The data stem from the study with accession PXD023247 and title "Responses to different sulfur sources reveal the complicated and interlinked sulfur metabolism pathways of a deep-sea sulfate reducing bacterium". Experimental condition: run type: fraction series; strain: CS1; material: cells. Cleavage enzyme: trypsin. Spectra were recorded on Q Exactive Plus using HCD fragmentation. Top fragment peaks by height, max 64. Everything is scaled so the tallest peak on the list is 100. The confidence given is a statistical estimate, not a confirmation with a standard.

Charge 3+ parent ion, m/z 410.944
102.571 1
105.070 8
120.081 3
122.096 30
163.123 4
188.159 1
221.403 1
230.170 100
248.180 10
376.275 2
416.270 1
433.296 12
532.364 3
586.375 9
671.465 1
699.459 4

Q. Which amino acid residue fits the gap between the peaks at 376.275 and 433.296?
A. Spacing 57.021 -> glycine (G), residue mass 57.021.

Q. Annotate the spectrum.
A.
y(1)	376.275
y(2)	433.296
y(3)	532.364
b(2)	416.270
b(4)	586.375
b(5)	699.459
a(5)	671.465
whole tag	230.170

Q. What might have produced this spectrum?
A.
  [TMT6plex]-VSIGIVGK[TMT6plex] | firm, 99%

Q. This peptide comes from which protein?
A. CTP synthase (pyrG, A0A6P1ZC07), residues 291 to 298.

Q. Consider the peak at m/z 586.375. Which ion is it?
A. The peak at m/z 586.375 comes from b(4), that is, the first 4 residues (VSIG), charge 1+.

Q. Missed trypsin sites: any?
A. Zero.

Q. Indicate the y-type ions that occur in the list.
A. y1, y2 and y3.